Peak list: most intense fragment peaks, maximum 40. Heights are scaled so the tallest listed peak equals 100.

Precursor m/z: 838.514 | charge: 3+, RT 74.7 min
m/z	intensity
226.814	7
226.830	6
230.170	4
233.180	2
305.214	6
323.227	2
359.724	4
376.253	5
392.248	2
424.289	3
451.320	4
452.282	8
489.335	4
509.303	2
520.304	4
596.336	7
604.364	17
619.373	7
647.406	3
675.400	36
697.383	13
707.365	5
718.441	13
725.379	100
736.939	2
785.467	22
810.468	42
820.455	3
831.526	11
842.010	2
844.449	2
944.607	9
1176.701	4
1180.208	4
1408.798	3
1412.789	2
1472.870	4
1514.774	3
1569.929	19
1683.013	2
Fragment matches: cleaved tag at 305.214, b1+ at 392.248, b2+ at 520.304, b3+ at 619.373, b4+ at 718.441, y10++ at 736.939, y11++ at 785.467, b5+ at 831.526, y12++ at 842.010, y7+ at 844.449, b6+ at 944.607, y10+ at 1472.870, y11+ at 1569.929, y12+ at 1683.013
Best match: (tmtpro)-SQVVLLPPVK(tmtpro)EQAEIVR (very high)
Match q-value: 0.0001
Order not shown by the fragments: P8-K10, E11-R17

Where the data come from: Proteins were subjected to digestion with trypsin. Mass spectrometer used: Orbitrap Fusion Lumos.